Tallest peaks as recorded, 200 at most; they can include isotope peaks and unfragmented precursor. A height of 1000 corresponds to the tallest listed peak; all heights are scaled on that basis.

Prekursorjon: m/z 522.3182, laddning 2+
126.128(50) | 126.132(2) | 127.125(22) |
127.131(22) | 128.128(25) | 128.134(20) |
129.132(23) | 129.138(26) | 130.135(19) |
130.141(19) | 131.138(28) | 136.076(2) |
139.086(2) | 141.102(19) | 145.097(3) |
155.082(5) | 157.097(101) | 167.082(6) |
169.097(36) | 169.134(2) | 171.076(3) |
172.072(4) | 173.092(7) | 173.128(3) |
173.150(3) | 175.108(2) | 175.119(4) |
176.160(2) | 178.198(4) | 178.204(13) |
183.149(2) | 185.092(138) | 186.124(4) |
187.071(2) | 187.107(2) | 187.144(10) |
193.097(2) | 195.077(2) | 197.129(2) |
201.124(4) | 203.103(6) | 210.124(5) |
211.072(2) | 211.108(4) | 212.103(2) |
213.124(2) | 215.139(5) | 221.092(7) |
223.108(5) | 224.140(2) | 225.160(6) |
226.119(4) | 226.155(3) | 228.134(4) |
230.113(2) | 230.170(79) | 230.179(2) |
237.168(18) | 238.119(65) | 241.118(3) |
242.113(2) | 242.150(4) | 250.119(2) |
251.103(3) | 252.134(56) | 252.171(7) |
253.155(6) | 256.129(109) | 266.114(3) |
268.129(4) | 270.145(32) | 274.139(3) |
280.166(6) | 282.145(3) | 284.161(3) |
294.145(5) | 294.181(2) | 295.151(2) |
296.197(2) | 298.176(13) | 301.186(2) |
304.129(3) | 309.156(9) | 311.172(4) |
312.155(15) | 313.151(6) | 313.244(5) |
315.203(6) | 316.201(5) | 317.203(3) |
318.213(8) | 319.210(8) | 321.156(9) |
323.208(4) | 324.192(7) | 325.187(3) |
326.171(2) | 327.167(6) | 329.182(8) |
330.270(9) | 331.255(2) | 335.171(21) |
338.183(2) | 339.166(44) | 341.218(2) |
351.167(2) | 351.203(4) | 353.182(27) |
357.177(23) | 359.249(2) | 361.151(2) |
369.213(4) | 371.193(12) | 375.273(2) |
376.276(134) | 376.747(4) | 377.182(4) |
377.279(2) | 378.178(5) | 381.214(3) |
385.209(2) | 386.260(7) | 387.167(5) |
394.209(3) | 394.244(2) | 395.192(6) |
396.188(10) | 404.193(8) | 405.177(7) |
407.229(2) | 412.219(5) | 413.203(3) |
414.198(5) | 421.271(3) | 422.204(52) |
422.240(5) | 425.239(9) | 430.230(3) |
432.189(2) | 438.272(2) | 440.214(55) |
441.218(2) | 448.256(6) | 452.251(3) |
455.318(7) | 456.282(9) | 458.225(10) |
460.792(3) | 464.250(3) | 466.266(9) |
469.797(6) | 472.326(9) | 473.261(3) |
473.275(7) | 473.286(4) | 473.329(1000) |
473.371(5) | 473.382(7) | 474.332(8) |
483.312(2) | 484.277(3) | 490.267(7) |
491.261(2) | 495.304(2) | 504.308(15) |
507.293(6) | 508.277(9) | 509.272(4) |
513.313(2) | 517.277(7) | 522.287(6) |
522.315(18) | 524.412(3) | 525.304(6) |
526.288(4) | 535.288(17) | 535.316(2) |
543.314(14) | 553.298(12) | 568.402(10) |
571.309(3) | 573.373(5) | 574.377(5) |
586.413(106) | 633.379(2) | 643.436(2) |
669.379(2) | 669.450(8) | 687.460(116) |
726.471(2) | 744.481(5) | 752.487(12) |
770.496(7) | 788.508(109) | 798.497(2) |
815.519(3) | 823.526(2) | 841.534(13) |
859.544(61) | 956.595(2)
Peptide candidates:
1. SPATTLPK(+229.16) - 99%
PTMs: a TMT 6/10/11-plex tag on K8; Chemical formula: C44[13C]4H83N10[15N]O14; Mass error: -0.7 ppm; Backbone bonds with an ion: 7 of 7; Protein match: Microtubule-associated protein 4 (Map4, P27546); Location: 798-805; Residues the ladder does not order: none
Fragment ions:
126.128: tag reporter
126.132: tag reporter
127.125: tag reporter
127.131: tag reporter
128.128: tag reporter
128.134: tag reporter
129.132: tag reporter
129.138: tag reporter
130.135: tag reporter
130.141: tag reporter
131.138: tag reporter
141.102: PA-CO internal
145.097: AT-CO internal
155.082: AT-H2O internal
157.097: a2
167.082: b2-H2O
169.097: PA internal
173.092: AT internal
175.108: TT-CO internal
185.092: b2
187.144: TL-CO internal
197.129: TL-H2O internal
203.103: TT internal
215.139: TL internal
228.134: a3
230.170: whole tag
238.119: b3-H2O
252.134: PAT-H2O internal
256.129: b3
270.145: PAT internal
274.139: ATT internal
329.182: a4
339.166: b4-H2O
357.177: b4
359.249: y1-NH3
371.193: PATT internal
376.276: y1
377.279: y1 13C
421.271: y6-H2O^2
430.230: a5
440.214: b5-H2O
441.218: b5-H2O 13C
455.318: y2-H2O
458.225: b5
469.797: y7-H2O^2
473.329: y2
474.332: y2 13C
484.277: PATTL internal
513.313: precursor-H2O^2
522.315: precursor^2
543.314: a6
553.298: b6-H2O
568.402: y3-H2O
571.309: b6
586.413: y3
669.450: y4-H2O
687.460: y4
770.496: y5-H2O
788.508: y5
841.534: y6-H2O
859.544: y6
956.595: y7

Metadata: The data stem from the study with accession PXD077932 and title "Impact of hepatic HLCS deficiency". Source species: Mus musculus. Sample details: run type: fraction series; material: liver; genotype: Hlcs floxed; time: 24 h fasted; tmt mix: eGFP-injected control and iCre-injected Hlcs liver knockout; fraction: 20. Digestion was done with trypsin. Instrument: Orbitrap Fusion Lumos, HCD.